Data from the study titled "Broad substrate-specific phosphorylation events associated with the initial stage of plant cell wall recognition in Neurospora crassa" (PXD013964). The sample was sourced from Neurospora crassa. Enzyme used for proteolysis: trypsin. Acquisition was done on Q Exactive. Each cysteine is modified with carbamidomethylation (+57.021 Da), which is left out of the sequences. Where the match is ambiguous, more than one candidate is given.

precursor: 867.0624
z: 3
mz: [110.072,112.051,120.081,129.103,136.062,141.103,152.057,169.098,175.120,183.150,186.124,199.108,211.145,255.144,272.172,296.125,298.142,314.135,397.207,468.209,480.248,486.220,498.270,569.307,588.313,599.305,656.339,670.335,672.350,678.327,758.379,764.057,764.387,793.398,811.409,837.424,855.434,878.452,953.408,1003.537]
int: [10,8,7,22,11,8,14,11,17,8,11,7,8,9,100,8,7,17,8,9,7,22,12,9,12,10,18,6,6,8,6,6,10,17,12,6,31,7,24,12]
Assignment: IPAES(+79.97)PKANQNAQS(+79.97)PIHSAPEPR (90%)
Modified residues: phosphorylation on S5 and phosphorylation on S14
Theoretical neutral mass: 2598.1629 Da
Error: +1.0 ppm
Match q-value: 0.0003
Measured neutral mass: 2598.165 Da
Peak annotations: 175.12: y1, 272.17: y2, 498.27: y4, 569.31: y5, 656.34: y6, 793.40: y7, 397.21: y7^2, 1003.54: y9, 211.15: b2, 255.14: y2-NH3, 480.25: b5-H3PO4, 486.22: b9-NH3^2, 183.15: a2, 141.10: int(PA-CO), 169.10: int(PA), 298.14: int(PAE), 110.07: immonium H